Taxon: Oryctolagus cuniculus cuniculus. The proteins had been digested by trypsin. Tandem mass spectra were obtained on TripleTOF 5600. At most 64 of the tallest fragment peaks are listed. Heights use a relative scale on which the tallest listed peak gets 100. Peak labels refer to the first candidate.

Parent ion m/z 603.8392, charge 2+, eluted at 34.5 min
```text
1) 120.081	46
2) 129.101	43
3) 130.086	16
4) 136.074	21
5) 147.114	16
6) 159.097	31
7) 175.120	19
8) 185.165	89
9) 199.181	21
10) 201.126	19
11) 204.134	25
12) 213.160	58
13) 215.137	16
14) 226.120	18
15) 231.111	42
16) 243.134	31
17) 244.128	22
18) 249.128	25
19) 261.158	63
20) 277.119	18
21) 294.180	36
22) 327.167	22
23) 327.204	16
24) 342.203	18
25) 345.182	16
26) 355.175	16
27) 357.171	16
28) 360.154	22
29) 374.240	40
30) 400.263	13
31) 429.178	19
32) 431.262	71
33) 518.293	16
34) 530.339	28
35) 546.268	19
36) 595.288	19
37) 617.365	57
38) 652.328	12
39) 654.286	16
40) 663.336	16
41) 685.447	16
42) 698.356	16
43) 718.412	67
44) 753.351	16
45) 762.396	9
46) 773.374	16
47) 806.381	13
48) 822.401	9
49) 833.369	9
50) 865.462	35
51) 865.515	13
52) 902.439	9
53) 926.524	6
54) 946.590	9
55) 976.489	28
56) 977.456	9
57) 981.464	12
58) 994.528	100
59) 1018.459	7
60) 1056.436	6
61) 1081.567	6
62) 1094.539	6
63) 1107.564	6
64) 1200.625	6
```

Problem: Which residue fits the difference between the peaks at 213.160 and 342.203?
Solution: The distance between the peaks is 129.043, which fits the residue mass of glutamate (E), 129.043.

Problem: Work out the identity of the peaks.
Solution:
y1 147.114
y2 204.134
y3 261.158
y4 374.240
y5 431.262
y6 530.339
y7 617.365
y8 718.412
y9 865.462
y10 994.528
b2 213.160
b3 342.203
y1-18 129.101
y1-17 130.086
y3-17 244.128
a2 185.165
IE internal 243.134
EF internal 277.119
VGIG internal 327.204
F immonium 120.081

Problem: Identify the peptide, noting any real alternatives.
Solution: VIEFTSVGIGGK [0.99]

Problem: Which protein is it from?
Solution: HYDIN axonemal central pair apparatus protein (HYDIN, G1T0P3), residues 3908 to 3919.

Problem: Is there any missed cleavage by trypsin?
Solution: Zero missed sites.

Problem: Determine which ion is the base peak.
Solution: That peak, m/z 994.528, is y10: the last 10 residues (EFTSVGIGGK), charge 1+.

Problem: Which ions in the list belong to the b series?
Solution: b2 and b3.